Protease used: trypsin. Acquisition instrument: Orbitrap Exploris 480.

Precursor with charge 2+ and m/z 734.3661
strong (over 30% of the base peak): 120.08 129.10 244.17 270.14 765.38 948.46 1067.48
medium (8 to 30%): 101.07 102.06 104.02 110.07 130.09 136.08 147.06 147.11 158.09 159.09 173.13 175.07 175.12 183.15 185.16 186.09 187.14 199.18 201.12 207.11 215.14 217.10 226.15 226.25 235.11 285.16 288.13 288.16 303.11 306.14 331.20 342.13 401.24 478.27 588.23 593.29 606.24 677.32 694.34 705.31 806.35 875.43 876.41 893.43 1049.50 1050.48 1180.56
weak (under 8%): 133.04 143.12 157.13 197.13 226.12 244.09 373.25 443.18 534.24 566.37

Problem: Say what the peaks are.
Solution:
147.11  y1 +K
244.17  y2 +P
331.20  y3 +S
478.27  y4 +F
593.29  y5 +D
694.34  y6 +T
765.38  y7 +A
893.43  y8 +Q
1067.48  y9 +C[Propionamide]
534.24  y9++
1180.56  y10 +I
175.07  b2 +SS
288.16  b3 +L
401.24  b4 +I
875.43  b8
129.10  y1-H2O
130.09  y1-NH3
226.15  y2-H2O
876.41  y8-NH3
270.14  b3-H2O
373.25  a4
173.13  int SL-CO
201.12  int SL
207.11  int FS-CO
217.10  int FS-H2O
235.11  int FS
303.11  int C[Propionamide]Q
101.07  immonium Q
120.08  immonium F

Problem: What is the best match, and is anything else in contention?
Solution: SSLIC[Propionamide]QATDFSPK (confidence 0.90)

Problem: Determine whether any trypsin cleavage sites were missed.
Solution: No missed sites.

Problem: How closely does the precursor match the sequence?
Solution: Theoretical m/z 734.3610; mass error +6.9 ppm.

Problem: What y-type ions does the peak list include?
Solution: y1, y2, y3, y4, y5, y6, y7, y8, y9 and y10.